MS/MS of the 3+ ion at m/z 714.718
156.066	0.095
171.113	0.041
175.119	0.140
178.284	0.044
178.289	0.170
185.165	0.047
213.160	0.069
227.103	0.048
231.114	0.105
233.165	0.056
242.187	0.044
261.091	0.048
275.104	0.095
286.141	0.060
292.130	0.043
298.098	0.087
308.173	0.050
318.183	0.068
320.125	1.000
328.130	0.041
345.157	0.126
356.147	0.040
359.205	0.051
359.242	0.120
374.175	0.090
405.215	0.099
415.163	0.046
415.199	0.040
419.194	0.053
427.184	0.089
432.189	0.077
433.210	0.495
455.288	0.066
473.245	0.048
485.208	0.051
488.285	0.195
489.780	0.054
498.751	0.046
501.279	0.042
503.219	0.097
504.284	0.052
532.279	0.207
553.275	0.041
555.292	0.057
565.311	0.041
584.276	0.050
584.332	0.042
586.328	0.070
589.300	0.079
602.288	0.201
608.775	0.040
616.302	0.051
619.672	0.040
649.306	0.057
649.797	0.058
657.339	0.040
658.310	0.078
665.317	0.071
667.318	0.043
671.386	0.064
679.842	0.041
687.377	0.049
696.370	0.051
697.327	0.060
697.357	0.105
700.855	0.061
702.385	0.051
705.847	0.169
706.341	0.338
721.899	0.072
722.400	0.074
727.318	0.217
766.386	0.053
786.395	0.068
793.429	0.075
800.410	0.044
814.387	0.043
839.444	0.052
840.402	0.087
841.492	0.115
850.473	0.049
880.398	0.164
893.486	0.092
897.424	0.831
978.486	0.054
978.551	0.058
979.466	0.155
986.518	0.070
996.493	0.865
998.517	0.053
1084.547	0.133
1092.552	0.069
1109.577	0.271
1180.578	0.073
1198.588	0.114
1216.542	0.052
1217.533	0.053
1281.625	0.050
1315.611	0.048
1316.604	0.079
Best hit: GLDASIE(me)HDIVHGLQALPSR
Probability: 40%
Matched peaks: 171.113 b2, 175.119 y1, 286.141 b3, 359.205 y3, 489.780 y9++, 619.672 y17+++, 671.386 y6, 679.842 b13++, 721.899 y13++, 722.400 y13++ isotope, 793.429 y14++, 800.410 b15++, 841.492 y8, 893.486 y16++, 978.551 y9, 986.518 y18++

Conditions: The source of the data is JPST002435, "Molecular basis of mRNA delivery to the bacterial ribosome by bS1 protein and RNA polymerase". Sampled organism(s): Escherichia coli. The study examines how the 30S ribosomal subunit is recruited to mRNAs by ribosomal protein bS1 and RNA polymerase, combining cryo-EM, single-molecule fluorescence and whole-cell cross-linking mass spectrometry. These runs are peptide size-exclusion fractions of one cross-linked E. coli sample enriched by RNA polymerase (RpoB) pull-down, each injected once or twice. Conditions of this sample: fraction: peptide SEC fraction 8. The digestion used trypsin. The mass spectrometer used was Orbitrap Fusion Lumos, with HCD as the fragmentation method.